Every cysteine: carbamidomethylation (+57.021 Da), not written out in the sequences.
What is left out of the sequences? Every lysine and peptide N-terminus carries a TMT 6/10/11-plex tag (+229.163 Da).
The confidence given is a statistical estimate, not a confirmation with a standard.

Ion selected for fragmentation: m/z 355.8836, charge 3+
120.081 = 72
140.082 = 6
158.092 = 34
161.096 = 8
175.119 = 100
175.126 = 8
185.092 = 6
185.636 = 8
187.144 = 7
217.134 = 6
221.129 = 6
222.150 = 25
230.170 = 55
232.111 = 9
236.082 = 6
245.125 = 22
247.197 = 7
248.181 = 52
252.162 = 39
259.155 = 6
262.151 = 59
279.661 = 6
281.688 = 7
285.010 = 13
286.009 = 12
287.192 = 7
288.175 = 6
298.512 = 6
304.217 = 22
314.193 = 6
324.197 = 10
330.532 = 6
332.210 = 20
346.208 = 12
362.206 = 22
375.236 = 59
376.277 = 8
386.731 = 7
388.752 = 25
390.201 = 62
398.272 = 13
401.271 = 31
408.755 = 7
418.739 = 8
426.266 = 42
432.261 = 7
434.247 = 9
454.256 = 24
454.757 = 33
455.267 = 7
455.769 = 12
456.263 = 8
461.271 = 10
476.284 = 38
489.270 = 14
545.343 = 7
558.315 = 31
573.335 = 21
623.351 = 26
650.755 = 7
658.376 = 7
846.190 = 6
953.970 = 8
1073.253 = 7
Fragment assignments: 120.08: imm(F); 158.09: y(1)-NH3; 175.12: y(1); 222.15: b(2)++; 230.17: whole tag; 245.13: y(2)-NH3; 262.15: y(2); 287.19: b(1); 346.21: b(4)++; 362.21: internal-FTI; 375.24: y(3); 426.27: b(2)-NH3; 476.28: y(4); 573.34: b(3)-NH3; 623.35: y(5)
Best match: GRFTISR (prob. 0.95)
Monoisotopic mass: 1064.6294 Da | Error: -0.4 ppm | Share of listed intensity explained: 48% | Neutral mass: 1064.629 Da | Order not shown by the fragments: none

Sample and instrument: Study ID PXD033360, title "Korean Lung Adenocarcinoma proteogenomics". Organism: Homo sapiens. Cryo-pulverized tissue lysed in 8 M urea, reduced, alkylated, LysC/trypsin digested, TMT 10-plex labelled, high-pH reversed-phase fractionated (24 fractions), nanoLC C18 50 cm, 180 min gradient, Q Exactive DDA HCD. Recorded for this sample: material: lung tissue; clinical group: never-smoker lung adenocarcinoma without EGFR or ALK alteration; extract: tryptic peptides, high-pH reversed-phase fraction, global proteome; fraction: 12. Enzyme used for proteolysis: trypsin. MS instrument: Q Exactive | fragmentation: HCD.